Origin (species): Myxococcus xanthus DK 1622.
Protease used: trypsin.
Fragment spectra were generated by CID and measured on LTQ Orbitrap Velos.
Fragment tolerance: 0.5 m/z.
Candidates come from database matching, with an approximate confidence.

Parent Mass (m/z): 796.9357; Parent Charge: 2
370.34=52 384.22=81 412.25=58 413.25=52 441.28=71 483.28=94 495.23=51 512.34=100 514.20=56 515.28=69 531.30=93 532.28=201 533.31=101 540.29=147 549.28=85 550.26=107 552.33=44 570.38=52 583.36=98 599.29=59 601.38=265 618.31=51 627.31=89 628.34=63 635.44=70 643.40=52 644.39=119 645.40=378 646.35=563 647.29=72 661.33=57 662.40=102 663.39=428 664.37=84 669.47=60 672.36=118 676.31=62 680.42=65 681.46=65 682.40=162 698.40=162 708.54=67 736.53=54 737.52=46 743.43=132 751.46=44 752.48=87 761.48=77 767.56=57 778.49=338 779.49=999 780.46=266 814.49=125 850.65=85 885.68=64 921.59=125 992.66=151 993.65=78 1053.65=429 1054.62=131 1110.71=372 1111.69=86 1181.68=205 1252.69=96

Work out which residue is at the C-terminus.
It is lysine (K).

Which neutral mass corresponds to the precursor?
(m/z − 1.00728) × 2 = 1591.857 Da.

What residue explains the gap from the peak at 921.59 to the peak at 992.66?
The gap is 71.07, which matches alanine (A), residue mass 71.04.

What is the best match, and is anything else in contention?
AVAVAAGPAAAAAPVEEK - 99%

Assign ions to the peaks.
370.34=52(unknown) 384.22=81(a5) 412.25=58(b5) 413.25=52(unknown) 441.28=71(unknown) 483.28=94(b6) 495.23=51(unknown) 512.34=100(a7) 514.20=56(unknown) 515.28=69(unknown) 531.30=93(unknown) 532.28=201(unknown) 533.31=101(unknown) 540.29=147(b7) 549.28=85(unknown) 550.26=107(unknown) 552.33=44(unknown) 570.38=52(unknown) 583.36=98(y5-18) 599.29=59(unknown) 601.38=265(y5) 618.31=51(unknown) 627.31=89(unknown) 628.34=63(unknown) 635.44=70(unknown) 643.40=52(unknown) 644.39=119(unknown) 645.40=378(unknown) 646.35=563(unknown) 647.29=72(unknown) 661.33=57(unknown) 662.40=102(unknown) 663.39=428(unknown) 664.37=84(unknown) 669.47=60(unknown) 672.36=118(y6) 676.31=62(unknown) 680.42=65(a9) 681.46=65(unknown) 682.40=162(unknown) 698.40=162(unknown) 708.54=67(b9) 736.53=54(unknown) 737.52=46(unknown) 743.43=132(y7) 751.46=44(a10) 752.48=87(y17-18^2) 761.48=77(unknown) 767.56=57(unknown) 778.49=338(unknown) 779.49=999(b10) 780.46=266(b10 isotope) 814.49=125(y8) 850.65=85(b11) 885.68=64(unknown) 921.59=125(b12) 992.66=151(b13) 993.65=78(b13 isotope) 1053.65=429(y11) 1054.62=131(y11 isotope) 1110.71=372(y12) 1111.69=86(y12 isotope) 1181.68=205(y13) 1252.69=96(y14)

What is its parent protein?
Large ribosomal subunit protein bL12 (rplL, Q1D7U4), residues 36 to 53.

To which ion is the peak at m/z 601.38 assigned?
At m/z 601.38 the ion is y5, which denotes the last 5 residues (PVEEK), charge 1+.